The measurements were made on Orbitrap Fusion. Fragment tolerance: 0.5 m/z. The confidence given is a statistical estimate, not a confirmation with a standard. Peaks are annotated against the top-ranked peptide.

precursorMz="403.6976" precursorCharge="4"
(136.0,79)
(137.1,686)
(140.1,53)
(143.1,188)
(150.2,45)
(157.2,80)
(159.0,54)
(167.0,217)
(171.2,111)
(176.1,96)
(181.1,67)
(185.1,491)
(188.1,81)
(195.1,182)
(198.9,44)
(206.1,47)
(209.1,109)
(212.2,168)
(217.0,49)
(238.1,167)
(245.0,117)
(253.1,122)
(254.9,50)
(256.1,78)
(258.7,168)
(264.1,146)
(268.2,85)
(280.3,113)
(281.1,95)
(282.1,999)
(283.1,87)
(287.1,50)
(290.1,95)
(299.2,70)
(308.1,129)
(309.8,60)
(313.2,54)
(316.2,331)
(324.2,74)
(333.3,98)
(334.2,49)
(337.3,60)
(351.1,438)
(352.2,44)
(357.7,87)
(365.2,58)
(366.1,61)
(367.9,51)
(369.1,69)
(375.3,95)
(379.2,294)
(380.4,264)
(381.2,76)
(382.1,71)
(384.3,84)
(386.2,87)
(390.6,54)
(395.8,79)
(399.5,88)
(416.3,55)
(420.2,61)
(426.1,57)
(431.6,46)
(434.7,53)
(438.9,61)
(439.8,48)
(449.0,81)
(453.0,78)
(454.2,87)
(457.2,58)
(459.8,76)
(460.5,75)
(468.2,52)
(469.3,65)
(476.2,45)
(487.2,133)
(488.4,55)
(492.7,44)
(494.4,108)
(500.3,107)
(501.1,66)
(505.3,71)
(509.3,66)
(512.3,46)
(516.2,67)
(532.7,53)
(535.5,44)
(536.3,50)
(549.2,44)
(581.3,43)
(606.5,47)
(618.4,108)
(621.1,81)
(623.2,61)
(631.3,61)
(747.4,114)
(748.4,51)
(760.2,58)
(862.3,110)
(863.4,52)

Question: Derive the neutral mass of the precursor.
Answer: Multiplying (m/z − 1.00728) by 4 gives a neutral mass of 1610.761 Da.

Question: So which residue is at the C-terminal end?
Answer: R, arginine.

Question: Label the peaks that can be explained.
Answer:
- y2, 282.1
- y1, 185.1
- y3-H3PO4, 351.1
- precursor-H3PO4++++, 379.2
- y2-H2O, 264.1
- y4-H3PO4 or a5, 487.2
- y6-H3PO4, 747.4
- y7-H3PO4, 862.3
- y5-H3PO4, 618.4
- y8-H3PO4++, 500.3
- b7-H2O++, 375.3
- precursor-H2O++++, 399.5
- b7++, 384.3
- b8++ or y3, 449.0
- y11-H3PO4++, 621.1
- y7-H3PO4 M+1, 863.4
- y6-H3PO4 M+1, 748.4
- y3-H3PO4 M+1, 352.2

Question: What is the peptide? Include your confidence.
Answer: K[Label:13C(6)15N(2)]HGLAHDEMK[Label:13C(6)15N(2)]S[Phospho]PR[Label:13C(6)15N(4)], probability 99%

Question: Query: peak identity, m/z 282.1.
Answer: m/z 282.1 is identified as y2, representing the last 2 residues (PR), charge 1+.

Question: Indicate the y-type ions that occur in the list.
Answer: y1 and y2.